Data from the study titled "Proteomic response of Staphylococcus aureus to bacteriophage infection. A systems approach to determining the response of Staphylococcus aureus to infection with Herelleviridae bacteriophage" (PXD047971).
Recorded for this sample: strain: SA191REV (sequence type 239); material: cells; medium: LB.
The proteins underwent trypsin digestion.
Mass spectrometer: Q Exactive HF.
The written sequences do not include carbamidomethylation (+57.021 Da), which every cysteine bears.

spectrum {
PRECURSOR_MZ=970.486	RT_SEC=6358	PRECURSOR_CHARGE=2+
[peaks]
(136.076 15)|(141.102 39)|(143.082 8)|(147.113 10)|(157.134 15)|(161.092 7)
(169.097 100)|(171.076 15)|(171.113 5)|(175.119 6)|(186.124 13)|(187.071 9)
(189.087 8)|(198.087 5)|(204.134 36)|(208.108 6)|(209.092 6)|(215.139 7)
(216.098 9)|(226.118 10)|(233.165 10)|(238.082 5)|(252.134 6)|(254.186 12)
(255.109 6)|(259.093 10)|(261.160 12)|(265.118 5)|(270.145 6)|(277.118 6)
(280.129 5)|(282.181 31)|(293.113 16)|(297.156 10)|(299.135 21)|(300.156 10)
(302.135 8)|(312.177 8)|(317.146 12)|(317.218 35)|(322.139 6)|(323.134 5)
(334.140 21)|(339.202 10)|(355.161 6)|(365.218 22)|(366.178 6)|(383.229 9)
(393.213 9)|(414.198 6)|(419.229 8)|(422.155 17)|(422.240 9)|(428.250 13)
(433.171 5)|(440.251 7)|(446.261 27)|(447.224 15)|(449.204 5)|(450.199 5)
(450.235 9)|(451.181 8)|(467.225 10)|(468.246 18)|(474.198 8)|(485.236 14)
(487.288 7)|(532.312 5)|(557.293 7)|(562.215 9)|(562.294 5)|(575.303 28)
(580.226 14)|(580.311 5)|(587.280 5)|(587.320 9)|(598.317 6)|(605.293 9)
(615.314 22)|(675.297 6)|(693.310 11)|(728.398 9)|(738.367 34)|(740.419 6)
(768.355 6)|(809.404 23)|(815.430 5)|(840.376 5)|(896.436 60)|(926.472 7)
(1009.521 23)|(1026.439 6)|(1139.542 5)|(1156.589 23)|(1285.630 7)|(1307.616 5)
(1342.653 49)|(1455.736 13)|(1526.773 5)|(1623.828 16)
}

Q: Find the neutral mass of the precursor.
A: Subtract 1.00728 from the m/z and multiply the result by 2: 1938.957 Da.

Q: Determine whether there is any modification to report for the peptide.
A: No modifications to list.

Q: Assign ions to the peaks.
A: {"147.113": "y1", "204.134": "y2", "317.218": "y3", "446.261": "y4", "575.303": "y5", "738.367": "y6", "809.404": "y7", "896.436": "y8", "1009.521": "y9", "1156.589": "y10", "1285.630": "y11", "1342.653": "y12", "1455.736": "y13", "1526.773": "y14", "1623.828": "y15", "189.087": "b2", "317.146": "b3", "414.198": "b4", "485.236": "b5", "598.317": "b6", "186.124": "y2-18", "428.250": "y4-18", "557.293": "y5-18", "171.076": "b2-18", "299.135": "b3-18", "467.225": "b5-18", "580.311": "b6-18", "161.092": "a2", "141.102": "internal PA-28", "169.097": "internal PA", "171.113": "internal IG", "187.071": "internal GE", "198.087": "internal SQ-18", "216.098": "internal SQ", "226.118": "internal QP", "233.165": "internal FI-28", "259.093": "internal EE", "261.160": "internal FI", "265.118": "internal YE-28", "277.118": "internal EF", "282.181": "internal PAI", "293.113": "internal YE", "297.156": "internal QPA", "300.156": "internal IGE", "322.139": "internal SAY", "334.140": "internal GEF", "339.202": "internal PAIG", "419.229": "internal FISA", "422.155": "internal YEE", "447.224": "internal IGEF", "451.181": "internal SAYE", "468.246": "internal PAIGE", "615.314": "internal PAIGEF", "136.076": "imm. Y"}

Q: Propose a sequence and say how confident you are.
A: TSQPAIGEFISAYEELGK
How sure: 99%

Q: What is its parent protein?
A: DegV domain-containing protein SAV1425 (SAV1425, P67370), residues 61 to 78.